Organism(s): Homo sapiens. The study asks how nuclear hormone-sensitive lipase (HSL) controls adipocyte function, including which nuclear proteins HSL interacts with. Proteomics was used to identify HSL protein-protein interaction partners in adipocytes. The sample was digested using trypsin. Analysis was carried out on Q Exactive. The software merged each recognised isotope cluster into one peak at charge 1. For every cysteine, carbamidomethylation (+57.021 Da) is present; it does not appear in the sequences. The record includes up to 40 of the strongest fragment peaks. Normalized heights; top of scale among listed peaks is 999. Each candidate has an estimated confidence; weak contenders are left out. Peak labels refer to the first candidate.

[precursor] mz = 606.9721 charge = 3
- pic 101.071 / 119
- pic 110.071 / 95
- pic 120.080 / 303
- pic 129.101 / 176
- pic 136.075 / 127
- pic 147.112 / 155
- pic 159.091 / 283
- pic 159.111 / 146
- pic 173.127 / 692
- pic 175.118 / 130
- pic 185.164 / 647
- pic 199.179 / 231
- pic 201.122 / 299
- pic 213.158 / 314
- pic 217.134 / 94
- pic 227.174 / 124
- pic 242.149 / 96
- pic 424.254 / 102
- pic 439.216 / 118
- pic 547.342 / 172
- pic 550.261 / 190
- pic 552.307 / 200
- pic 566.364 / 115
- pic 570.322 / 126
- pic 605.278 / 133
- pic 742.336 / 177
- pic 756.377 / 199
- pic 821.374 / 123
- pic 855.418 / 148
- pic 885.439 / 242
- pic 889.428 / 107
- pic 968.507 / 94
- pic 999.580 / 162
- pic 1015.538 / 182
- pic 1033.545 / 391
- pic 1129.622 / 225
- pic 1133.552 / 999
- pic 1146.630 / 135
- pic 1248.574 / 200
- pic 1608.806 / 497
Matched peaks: W immonium (159.091); y1+ (175.118); y4+ (550.261); y7+ (821.374); b8+ (885.439)
Assignment: AKDAELAWIDGVLDM[+15.9949]R
Probability: 90%
Modifications: oxidation on M15
Elemental formula: C79H127N21O26S
Bonds covered: 4 of 15
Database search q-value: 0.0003
Protein: Cleavage and polyadenylation specificity factor subunit 2 (CPSF2, Q9P2I0)
Protein positions: 623-638
Protein's organism: Homo sapiens
Stretches of unproven order: A1-W8, D10-V12, L13-M15